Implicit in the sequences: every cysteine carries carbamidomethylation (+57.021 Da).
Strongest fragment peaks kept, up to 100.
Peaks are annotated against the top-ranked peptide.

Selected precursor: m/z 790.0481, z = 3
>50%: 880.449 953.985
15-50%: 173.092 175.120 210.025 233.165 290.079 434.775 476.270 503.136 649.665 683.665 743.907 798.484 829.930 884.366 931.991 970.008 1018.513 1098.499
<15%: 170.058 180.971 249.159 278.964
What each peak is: y1 +R = 175.120, y4 +MLG = 476.270, y13++ = 743.907, y15++ +GD = 829.930, y16++ +T = 880.449, y17++ +F = 953.985, y18++ +E = 1018.513, b2 +TA = 173.092, CE internal = 290.079
Top candidate: TACEFTGDILRTPVSEDMLGR
ID confidence: 90%
PTMs: only the fixed ones
Calculated mass: 2367.1199 Da
Error: +1.1 ppm
Explained intensity: 52%
Bond coverage: 8 of 20
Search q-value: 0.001
Measured neutral mass: 2367.122 Da
Residues whose order the peaks leave open: T1-A2, G7-D8, I9-D17, M18-G20

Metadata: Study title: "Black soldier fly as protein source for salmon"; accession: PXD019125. Species: Salmo salar. Recorded for this sample: material: skin mucus; time: 7 weeks of feeding. The enzyme used for digestion was trypsin. Instrument: Q Exactive; fragmentation: HCD.